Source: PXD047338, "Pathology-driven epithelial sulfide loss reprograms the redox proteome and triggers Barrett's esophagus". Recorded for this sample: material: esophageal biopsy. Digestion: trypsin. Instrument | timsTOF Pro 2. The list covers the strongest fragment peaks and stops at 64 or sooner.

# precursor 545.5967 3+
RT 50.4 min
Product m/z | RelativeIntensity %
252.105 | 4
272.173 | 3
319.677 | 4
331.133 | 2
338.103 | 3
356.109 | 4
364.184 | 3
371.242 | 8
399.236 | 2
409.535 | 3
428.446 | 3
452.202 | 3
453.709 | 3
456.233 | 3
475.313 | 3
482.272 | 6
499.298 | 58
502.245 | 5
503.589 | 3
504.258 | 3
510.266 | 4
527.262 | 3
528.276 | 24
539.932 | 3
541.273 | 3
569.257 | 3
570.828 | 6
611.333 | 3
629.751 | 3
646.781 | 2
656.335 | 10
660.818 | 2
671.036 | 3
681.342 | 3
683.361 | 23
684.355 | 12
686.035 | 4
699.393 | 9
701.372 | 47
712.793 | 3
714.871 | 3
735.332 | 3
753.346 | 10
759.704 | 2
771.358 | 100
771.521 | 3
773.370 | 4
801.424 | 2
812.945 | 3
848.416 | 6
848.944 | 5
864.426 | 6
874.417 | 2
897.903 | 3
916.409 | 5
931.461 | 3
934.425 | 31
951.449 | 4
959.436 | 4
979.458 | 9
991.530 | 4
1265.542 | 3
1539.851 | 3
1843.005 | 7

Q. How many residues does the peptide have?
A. Its length is 12 residues.

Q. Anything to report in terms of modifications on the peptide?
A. Yes, the peptide carries oxidation on W8.

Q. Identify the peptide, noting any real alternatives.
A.
1) ERIEQDYW(ox)QVPR (prob. 90%)

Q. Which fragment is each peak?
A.
- 272.17: y2+
- 371.24: y3+
- 399.24: b3+
- 482.27: y4-NH3+
- 499.30: y4+
- 510.27: b4-H2O+
- 527.26: W(ox)QVP internal
- 528.28: b4+
- 539.93: prec-NH3+++
- 656.34: b5+
- 684.36: y5-NH3+
- 701.37: y5+
- 753.35: b6-H2O+
- 771.36: b6+
- 864.43: y6+
- 916.41: b7-H2O+
- 934.43: b7+
- 979.46: y7+

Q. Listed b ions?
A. b3, b4, b5, b6 and b7.

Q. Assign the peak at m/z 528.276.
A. m/z 528.276 corresponds to b4+, i.e. the first 4 residues (ERIE), charge 1+.

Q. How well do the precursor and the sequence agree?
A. -10.1 ppm, based on a calculated m/z of 545.6022.